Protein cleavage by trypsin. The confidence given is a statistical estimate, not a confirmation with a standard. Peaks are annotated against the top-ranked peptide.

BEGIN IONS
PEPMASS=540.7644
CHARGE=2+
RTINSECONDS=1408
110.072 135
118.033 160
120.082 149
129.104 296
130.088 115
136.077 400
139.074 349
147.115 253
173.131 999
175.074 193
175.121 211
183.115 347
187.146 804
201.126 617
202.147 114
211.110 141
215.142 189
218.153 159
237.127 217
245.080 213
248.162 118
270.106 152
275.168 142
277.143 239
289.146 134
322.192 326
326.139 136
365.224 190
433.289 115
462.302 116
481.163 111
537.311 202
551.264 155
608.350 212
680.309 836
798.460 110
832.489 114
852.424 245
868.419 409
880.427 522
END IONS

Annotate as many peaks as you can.
147.115: y1 +K, 218.153: y2 +A, 365.224: y3 +F, 537.311: y5 +TA, 608.350: y6 +A, 852.424: y8 +DE, 129.104: y1-H2O, 130.088: y1-NH3, 211.110: b2-H2O, 326.139: b3-H2O, 201.126: a2, 120.082: imm(F)

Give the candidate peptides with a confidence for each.
EVDEATAFAK
Reliability: 99%

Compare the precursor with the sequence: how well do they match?
The theoretical value, m/z 540.7640, yields a relative error of +0.7 ppm.

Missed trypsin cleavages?
The peptide contains none.

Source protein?
Pyruvate dehydrogenase E1 component subunit alpha (Pdha1, Q7KVX1), residues 392 to 401.